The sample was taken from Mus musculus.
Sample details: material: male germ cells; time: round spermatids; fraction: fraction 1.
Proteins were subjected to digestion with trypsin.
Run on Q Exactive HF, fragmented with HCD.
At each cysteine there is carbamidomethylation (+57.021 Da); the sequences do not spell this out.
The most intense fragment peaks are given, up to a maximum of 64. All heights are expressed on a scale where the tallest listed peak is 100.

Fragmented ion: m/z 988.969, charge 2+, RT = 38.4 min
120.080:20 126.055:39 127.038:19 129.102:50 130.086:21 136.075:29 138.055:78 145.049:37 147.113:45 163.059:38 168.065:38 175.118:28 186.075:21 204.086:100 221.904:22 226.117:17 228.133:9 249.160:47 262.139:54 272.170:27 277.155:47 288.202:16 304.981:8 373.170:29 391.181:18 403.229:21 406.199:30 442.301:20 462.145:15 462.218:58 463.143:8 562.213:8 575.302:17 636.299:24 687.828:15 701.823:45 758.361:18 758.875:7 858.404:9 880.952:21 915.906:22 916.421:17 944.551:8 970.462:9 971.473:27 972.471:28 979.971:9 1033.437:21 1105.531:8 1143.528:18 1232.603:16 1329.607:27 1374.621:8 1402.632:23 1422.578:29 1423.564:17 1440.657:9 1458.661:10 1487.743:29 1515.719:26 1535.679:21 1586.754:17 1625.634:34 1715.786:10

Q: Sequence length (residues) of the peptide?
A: Peptide length = 16 residues.

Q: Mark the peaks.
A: 147.113 y1 | 262.139 y2 | 391.181 y3 | 462.218 y4 | 575.302 y5 | 1105.531 y9 | 1329.607 y11 | 1458.661 y12 | 277.155 b2 | 406.199 b3 | 1143.528 b9 | 636.299 b10 2+ | 1402.632 b11 | 701.823 b11 2+ | 1515.719 b12 | 758.361 b12 2+ | 1586.754 b13 | 1715.786 b14 | 858.404 b14 2+ | 915.906 b15 2+ | 129.102 y1-H2O | 130.086 y1-NH3 | 373.170 y3-H2O | 1440.657 y12-H2O | 249.160 a2 | 979.971 precursor-H2O 2+ | 136.075 Imm-Y

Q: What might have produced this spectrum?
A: LYELESHRDQMIAEDK, 0.99

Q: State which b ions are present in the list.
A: b2, b3, b9, b10, b11, b12, b13, b14 and b15.

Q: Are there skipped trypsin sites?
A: The chain stayed uncut after R8, which makes 1.

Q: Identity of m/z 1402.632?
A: The ion at m/z 1402.632 is b11, corresponding to the first 11 residues (LYELESHRDQM), charge 1+.

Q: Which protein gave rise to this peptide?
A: Intraflagellar transport protein 74 homolog (Ift74, Q8BKE9), residues 281 to 296.